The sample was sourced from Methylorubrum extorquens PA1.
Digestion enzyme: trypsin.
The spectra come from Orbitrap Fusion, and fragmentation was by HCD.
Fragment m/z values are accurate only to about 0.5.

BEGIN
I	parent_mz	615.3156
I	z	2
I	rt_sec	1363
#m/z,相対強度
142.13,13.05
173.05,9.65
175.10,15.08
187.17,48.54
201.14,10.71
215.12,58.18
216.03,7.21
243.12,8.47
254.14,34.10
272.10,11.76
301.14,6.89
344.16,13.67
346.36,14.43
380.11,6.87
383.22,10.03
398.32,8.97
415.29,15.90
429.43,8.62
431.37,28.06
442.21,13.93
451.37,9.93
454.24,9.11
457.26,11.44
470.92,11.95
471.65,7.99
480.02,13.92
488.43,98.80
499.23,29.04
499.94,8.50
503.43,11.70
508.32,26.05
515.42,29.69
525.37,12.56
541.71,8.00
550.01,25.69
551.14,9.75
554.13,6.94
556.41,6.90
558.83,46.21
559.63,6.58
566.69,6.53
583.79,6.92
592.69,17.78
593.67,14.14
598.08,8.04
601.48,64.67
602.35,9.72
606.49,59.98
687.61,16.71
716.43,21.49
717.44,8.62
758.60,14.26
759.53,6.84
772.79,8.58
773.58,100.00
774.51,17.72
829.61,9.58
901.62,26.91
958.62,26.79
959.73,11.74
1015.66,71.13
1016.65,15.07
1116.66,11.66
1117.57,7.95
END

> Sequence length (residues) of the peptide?
The peptide has 14 residues.

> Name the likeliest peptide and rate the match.
1. ITGGQGDLGGGAAR (99%)

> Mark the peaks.
ion	m/z
y1	175.10
y5	431.37
y6	488.43
y7	601.48
y8	716.43
y9	773.58
y10	901.62
y10++	451.37
y11	958.62
y11++	480.02
y12	1015.66
y12++	508.32
y13	1116.66
y13++	558.83
b2	215.12
b5	457.26
a2	187.17
a5	429.43
p-H2O++	606.49
y7 isotope	602.35
y8 isotope	717.44
y9 isotope	774.51
y11 isotope	959.73
y12 isotope	1016.65
y13 isotope	1117.57

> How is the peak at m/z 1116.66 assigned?
m/z 1116.66 = y13; the last 13 residues (TGGQGDLGGGAAR), charge 1+.

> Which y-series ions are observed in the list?
y1, y5, y6, y7, y8, y9, y10, y11, y12 and y13.

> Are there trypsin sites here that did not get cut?
There are none.

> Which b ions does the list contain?
b2 and b5.